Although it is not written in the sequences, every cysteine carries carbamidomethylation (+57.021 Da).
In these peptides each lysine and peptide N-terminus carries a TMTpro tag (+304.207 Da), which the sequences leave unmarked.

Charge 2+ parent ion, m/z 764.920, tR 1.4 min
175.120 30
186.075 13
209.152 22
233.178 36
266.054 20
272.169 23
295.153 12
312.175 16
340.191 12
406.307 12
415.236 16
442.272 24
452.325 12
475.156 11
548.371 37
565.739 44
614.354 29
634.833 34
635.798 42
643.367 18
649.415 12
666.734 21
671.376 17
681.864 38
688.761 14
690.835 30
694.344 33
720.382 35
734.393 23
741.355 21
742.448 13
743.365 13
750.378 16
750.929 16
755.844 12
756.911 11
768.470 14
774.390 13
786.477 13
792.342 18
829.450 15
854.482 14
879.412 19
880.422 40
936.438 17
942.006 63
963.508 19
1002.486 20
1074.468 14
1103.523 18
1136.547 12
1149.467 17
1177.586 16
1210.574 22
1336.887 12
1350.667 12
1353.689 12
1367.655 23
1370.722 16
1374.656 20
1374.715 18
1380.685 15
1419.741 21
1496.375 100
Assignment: HADDHTPK [90%]
Elemental formula: C54[13C]14H107N15[15N]4O20
Calculated monoisotopic mass: 1527.8291 Da
Bonds covered: 4 of 7
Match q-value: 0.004
Species: Homo sapiens
Measured neutral mass: 1527.825 Da
Order not shown by the fragments: A2-D4, P7-K8
Interpreted peaks:
- 880.422: b5
- 548.371: y2
- 442.272: b1
- 768.470: y4-H2O
- 786.477: y4
- 743.365: b4
- 649.415: y3

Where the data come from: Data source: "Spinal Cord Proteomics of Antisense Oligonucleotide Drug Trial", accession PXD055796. Sample source (organism): Homo sapiens. Experimental condition: run type: fraction series; material: spinal cord tissue; extract: high-pH reversed-phase peptide fraction; fraction: 57. Protein digestion was performed with trypsin. Peptides were fragmented with HCD and the spectra were recorded on Orbitrap Astral.